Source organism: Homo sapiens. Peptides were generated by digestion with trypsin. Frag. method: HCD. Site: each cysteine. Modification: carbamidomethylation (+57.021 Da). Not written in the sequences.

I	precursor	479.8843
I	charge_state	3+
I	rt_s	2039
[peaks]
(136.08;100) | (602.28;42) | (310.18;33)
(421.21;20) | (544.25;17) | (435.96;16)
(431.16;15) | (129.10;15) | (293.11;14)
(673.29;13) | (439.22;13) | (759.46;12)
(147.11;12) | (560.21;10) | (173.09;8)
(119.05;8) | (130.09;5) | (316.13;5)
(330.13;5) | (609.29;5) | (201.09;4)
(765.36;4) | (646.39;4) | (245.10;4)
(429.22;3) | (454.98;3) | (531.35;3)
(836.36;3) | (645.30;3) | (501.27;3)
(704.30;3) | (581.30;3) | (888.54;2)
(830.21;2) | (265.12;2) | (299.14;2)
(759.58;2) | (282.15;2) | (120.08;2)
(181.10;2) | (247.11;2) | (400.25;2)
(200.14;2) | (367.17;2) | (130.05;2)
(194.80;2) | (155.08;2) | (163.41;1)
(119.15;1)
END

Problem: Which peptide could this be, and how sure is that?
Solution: IPM(+15.99)ADEYYEYK (very strong)

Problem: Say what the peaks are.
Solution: 136.08 -> imm Y; 602.28 -> y4; 310.18 -> y2; 421.21 -> y3-18; 544.25 -> b5; 431.16 -> PM(+15.99)AD internal; 129.10 -> y1-18; 293.11 -> EY internal; 673.29 -> b6; 439.22 -> y3; 147.11 -> y1; 130.09 -> y1-17; 316.13 -> PM(+15.99)A internal; 609.29 -> b6-64; 765.36 -> y5; 245.10 -> PM(+15.99) internal; 429.22 -> b4; 836.36 -> b7; 645.30 -> a6; 265.12 -> EY-28 internal

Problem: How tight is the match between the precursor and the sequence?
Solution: We calculate m/z 479.8796, so the error is +9.8 ppm.